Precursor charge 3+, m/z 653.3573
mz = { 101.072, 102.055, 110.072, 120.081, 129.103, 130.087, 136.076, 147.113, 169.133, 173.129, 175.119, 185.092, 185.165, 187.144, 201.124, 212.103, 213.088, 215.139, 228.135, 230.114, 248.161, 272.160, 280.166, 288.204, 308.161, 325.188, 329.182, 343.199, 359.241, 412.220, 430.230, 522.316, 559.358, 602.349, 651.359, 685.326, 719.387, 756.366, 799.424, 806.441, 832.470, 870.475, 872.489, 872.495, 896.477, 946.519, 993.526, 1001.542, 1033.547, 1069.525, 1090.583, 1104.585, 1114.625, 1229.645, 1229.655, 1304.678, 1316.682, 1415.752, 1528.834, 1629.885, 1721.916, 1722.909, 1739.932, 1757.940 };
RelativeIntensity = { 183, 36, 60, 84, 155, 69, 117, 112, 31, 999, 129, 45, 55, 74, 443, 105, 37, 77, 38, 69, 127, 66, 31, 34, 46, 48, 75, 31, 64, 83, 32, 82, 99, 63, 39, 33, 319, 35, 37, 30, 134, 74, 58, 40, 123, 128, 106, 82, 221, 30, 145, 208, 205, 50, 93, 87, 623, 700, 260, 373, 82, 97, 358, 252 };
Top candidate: TVQTIVSDIENRPASVTK
Chance of being right: 0.99
Other candidates: -
Molecular formula: C83H144N24O30
Calculated monoisotopic mass: 1957.0480 Da
Matched intensity: 67%
Bonds covered: 12 of 17
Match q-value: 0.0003
Precursor neutral mass: 1957.050 Da
Assigned peaks:
imm(Q) 101.072
imm(E) 102.055
y1-H2O 129.103
y1-NH3 130.087
y1 147.113
a2 173.129
internal TI-CO 187.144
b2 201.124
internal QT-H2O 212.103
internal TI 215.139
internal VQ 228.135
internal QT 230.114
y2 248.161
internal QTI-H2O 325.188
b3 329.182
internal QTI 343.199
b4-H2O 412.220
b4 430.230
y6 602.349
y15-H2O²⁺ 806.441
y16-H2O²⁺ 870.475
y8 872.495
y9 1001.542
y10 1114.625
y11 1229.645
y12 1316.682
y13 1415.752
y14 1528.834
y15 1629.885
y16-H2O 1739.932
y16 1757.940

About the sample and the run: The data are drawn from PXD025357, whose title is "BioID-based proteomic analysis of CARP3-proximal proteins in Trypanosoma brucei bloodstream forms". The sample was taken from Trypanosoma brucei. Recorded for this sample: material: cells; time: bloodstream form. Proteins were cut into peptides with trypsin. Spectrometer: Q Exactive. Note that fragments of known charge are reported as if singly charged.